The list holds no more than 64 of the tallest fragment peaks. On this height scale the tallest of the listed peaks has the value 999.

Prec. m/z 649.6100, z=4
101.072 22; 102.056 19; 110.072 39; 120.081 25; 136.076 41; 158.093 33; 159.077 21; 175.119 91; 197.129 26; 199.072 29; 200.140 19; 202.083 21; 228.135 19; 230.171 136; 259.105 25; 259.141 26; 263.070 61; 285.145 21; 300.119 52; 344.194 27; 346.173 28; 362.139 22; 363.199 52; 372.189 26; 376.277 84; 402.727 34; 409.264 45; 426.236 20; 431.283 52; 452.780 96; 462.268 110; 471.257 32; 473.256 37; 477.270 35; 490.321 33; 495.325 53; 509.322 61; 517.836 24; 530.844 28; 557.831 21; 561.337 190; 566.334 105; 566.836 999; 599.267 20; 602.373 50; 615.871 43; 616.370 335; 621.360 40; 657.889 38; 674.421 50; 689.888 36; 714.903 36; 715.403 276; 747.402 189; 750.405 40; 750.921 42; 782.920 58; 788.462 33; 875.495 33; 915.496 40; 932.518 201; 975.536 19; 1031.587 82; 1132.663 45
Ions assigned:
b6²⁺: 566.836
b7²⁺: 616.370
y9: 932.518
y5: 561.337
b9²⁺: 747.402
tag ion: 230.171
y4: 462.268
b4²⁺: 452.780
y1: 175.119
y10: 1031.587
b5²⁺: 509.322
int M[Oxidation]D: 263.070
b10²⁺: 782.920
y3: 363.199
y6: 674.421
b3²⁺: 409.264
b6: 1132.663
y9-NH3: 915.496
b8²⁺: 689.888
y7: 788.462
y8: 875.495
y1-NH3: 158.093
y3-NH3: 346.173
y2-NH3: 259.141
int GSNI: 372.189
int GSN: 259.105
int DVM[Oxidation]: 362.139
b6-H2O²⁺: 557.831
int SN: 202.083
immonium E: 102.056
int NI-CO: 200.140
int NI: 228.135
Proposed peptides:
1) [TMT6plex]-K[TMT6plex]TESIDVM[Oxidation]DAVGSNIVVSTR (99%)
Modifications: a TMT 6/10/11-plex tag on the N-terminus, a TMT 6/10/11-plex tag on K1 and oxidation on M8
Molecular formula: C104[13C]8H193N27[15N]2O38S
Calculated monoisotopic mass: 2594.3991 Da
Share of listed intensity explained: 69%
Cleavages seen: 16 of 19
Protein: NADH-ubiquinone oxidoreductase 75 kDa subunit, mitochondrial (Ndufs1, Q91VD9)
Position in protein: 247-266
Species: Mus musculus
Measured neutral mass: 2594.411 Da
Stretches of unproven order: K1-E3, S18-T19

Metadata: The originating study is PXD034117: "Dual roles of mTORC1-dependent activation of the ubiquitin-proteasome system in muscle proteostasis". Source species: Mus musculus. Conditions of this sample: material: skeletal muscle. Digested with trypsin. Spectrometer: Q Exactive HF.